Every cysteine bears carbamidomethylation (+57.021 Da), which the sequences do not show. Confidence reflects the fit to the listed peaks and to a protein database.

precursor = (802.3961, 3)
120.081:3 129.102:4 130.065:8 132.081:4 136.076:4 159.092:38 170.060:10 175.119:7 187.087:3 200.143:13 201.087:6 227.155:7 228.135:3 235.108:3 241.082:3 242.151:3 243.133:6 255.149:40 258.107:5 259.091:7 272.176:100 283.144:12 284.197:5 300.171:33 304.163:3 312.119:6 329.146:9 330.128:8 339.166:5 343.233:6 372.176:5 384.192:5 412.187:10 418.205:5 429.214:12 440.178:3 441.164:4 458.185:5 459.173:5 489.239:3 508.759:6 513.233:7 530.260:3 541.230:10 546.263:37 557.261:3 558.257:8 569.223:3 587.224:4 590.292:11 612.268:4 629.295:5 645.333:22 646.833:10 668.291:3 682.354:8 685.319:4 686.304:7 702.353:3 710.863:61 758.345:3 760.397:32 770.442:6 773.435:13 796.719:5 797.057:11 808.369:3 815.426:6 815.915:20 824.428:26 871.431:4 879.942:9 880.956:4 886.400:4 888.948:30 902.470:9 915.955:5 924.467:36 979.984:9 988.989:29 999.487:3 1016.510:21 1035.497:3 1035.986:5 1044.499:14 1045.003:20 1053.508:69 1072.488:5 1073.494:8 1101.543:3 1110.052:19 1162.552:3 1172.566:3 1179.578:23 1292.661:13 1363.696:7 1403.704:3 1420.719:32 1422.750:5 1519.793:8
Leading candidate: WLEEAEQVGALYNEKVGANER 99%
PTMs: none
Chemical formula: C105H161N29O36
Calculated mass: 2404.1659 Da
Measured neutral mass: 2404.166 Da
Stretches of unproven order: none
Peak labels: imm(Y) (136.076), imm(W) (159.092), y1 (175.119), internal EA (201.087), internal QV (228.135), internal EE-H2O (241.082), internal GAL (242.151), internal LE (243.133), internal EQ (258.107), internal EE (259.091), a2 (272.176), b2 (300.171), y2 (304.163), internal EEA-H2O (312.119), internal AEQ (329.146), internal EEA (330.128), internal LEE (372.176), y3 (418.205), b3 (429.214), internal EEAE (459.173), y4 (489.239), y9++ (508.759), a4 (530.260), y5 (546.263), b4 (558.257), y10++ (590.292), b5 (629.295), y6 (645.333), y11++ (646.833), y12++ (682.354), y13-NH3++ (702.353), y13++ (710.863), y14++ (760.397), y7 (773.435), precursor-NH3+++ (796.719), precursor-NH3+++ iso1 (797.057), y15-H2O++ (815.426), y15-NH3++ (815.915), y15++ (824.428), y16-H2O++ (879.942), b7 (886.400), y16++ (888.948), y8 (902.470), y17-NH3++ (915.955), y17++ (924.467), y18-H2O++ (979.984), y18++ (988.989), y9-NH3 (999.487), y9 (1016.510), y19-H2O++ (1044.499), y19-NH3++ (1045.003), y19++ (1053.508), y20-NH3++ (1101.543), y20++ (1110.052), y10-NH3 (1162.552), y10 (1179.578), y11 (1292.661), y12 (1363.696), y13-NH3 (1403.704), y13 (1420.719), y14 (1519.793)

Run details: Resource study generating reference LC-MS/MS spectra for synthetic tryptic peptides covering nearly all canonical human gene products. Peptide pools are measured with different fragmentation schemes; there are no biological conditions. Fragmentation technique: HCD. These are synthetic peptides, not a digest.